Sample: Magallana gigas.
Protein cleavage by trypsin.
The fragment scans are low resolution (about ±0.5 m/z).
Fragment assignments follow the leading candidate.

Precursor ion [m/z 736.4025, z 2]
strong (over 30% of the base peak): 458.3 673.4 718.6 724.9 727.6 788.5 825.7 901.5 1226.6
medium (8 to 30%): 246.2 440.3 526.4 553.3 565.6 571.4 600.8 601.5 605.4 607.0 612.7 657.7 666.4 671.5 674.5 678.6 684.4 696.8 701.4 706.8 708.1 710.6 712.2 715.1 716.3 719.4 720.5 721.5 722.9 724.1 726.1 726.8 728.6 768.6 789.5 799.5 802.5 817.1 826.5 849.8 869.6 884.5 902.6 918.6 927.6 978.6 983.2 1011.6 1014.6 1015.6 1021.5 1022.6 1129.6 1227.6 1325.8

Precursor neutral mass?
That works out to 1470.790 Da: (m/z − 1.00728) × 2.

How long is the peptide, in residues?
Its length is 14 residues.

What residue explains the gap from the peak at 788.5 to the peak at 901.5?
The difference is 113.0, which corresponds to leucine or isoleucine (L/I), residue mass 113.1.

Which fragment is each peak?
727.6	prec-H2O++
901.5	y8+
1226.6	b12+
673.4	y6+
788.5	y7+
458.3	y4+
1014.6	y9+ or b10+
553.3	b6-H2O+
1227.6	b12+ 13C
674.5	y6+ 13C
902.6	y8+ 13C
657.7	y12++
1129.6	y10+
571.4	b6+
666.4	b7-H2O+
799.5	b8+
246.2	y2+
440.3	y4-H2O+ or b5-H2O+
684.4	b7+
708.1	y13++
789.5	y7+ 13C
1325.8	b13+
565.6	y10++

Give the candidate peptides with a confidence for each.
- GTIADIIDSKPDVK, 0.99

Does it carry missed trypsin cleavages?
There are none.

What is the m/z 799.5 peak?
The identity of the m/z 799.5 peak is b8+: the first 8 residues (GTIADIID), charge 1+.

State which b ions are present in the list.
b6, b7, b8, b12 and b13.

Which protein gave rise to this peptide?
Amine oxidase domain-containing protein (A0A8W8MJI3), residues 176 to 189; it is shared, with other genes numbering 3.